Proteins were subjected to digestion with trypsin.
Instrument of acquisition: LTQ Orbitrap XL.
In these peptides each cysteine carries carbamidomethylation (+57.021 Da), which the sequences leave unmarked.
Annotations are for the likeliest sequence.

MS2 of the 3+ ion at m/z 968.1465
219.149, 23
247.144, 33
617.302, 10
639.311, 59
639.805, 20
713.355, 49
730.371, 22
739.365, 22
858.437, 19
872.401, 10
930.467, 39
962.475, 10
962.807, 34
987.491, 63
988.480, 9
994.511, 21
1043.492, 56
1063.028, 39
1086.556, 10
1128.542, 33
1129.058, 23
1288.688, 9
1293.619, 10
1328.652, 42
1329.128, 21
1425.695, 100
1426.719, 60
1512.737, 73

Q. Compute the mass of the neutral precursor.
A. It is 2901.418 Da, since (m/z − 1.00728) × 3 gives that value.

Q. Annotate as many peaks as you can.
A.
617.302 → y5
730.371 → y6
858.437 → y7
987.491 → y8
1086.556 → y9
1328.652 → y11
1425.695 → y12
713.355 → y12++
1512.737 → y13
930.467 → y16++
994.511 → y18++
1063.028 → y19++
1128.542 → y20++
247.144 → b2
1043.492 → b10
639.311 → b12++
739.365 → b14++
1329.128 → b24++
219.149 → a2
962.475 → precursor-NH3+++
962.807 → precursor-NH3+++ 13C

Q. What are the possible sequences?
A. VFASEIMHGAPHLSPNQVEQLNEQAR
Confidence in the match: 99%
Close rivals: none found